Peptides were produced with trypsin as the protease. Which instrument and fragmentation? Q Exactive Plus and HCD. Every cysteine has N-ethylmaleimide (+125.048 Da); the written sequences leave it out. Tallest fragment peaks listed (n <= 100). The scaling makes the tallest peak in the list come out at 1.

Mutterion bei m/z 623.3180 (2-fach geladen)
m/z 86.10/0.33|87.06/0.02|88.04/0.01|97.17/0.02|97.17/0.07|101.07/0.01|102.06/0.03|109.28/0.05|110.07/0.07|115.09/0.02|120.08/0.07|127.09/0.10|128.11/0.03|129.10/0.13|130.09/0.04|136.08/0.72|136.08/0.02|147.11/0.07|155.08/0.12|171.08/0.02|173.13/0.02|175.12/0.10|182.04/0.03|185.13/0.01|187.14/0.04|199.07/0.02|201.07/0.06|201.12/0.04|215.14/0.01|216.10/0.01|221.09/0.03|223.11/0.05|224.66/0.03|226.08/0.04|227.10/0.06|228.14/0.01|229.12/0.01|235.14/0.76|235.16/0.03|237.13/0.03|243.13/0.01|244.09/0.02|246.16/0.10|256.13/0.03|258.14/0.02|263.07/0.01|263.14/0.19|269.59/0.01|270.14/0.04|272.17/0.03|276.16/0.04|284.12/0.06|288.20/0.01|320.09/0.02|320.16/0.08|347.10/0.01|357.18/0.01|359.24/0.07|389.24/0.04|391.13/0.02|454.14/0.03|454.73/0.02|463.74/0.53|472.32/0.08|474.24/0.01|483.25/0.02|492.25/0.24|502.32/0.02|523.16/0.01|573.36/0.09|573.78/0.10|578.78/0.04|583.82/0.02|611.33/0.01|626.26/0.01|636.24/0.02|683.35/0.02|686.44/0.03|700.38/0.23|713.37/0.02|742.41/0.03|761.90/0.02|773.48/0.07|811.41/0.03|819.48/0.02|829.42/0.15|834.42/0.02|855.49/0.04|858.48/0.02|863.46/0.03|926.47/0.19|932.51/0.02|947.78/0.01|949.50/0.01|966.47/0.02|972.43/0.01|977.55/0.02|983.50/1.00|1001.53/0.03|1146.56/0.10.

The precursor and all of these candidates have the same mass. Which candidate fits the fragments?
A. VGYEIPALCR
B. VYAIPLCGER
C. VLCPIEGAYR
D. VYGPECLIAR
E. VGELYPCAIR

Answer: D
In terms of matched b and y ions, the counts are 6 for A, 6 for B, 3 for C, 14 for D and 5 for E.

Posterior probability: 99%
Assigned peaks: 983.50 (y8+); 235.14 (a2+); 136.08 (immonium Y); 463.74 (y7++); 86.10 (immonium L/I); 492.25 (y8++); 700.38 (y5+); 926.47 (y7+); 263.14 (b2+); 829.42 (y6+); 155.08 (internal-GP); 175.12 (y1+); 1146.56 (y9+); 127.09 (internal-GP-CO); 573.78 (y9++); 246.16 (y2+); 472.32 (y4+); 320.16 (b3+); 359.24 (y3+); 284.12 (internal-GPE); 227.10 (internal-PE); 811.41 (y6-H2O+); 102.06 (immonium E); 221.09 (internal-YG); 454.73 (y7-H2O++); 966.47 (y8-NH3+); 683.35 (y5-NH3+); 483.25 (y8-H2O++); 185.13 (internal-IA)